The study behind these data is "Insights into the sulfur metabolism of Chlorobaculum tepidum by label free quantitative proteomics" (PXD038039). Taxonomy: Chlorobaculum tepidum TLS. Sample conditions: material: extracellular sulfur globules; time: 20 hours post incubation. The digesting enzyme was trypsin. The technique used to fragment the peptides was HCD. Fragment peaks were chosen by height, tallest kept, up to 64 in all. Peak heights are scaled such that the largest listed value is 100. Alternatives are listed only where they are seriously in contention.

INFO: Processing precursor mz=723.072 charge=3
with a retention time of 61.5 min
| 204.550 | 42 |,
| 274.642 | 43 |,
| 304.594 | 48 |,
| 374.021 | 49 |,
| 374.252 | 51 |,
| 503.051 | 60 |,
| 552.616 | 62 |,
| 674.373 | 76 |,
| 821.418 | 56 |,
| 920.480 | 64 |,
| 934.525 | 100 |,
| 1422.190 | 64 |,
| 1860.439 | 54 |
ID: LGANEAPPAVITVFLGDLLEK
Est. probability: 60%
Observed mass: 2166.194 Da
What each peak is: 674.373: y6 | 821.418: b9 | 920.480: b10 | 934.525: y8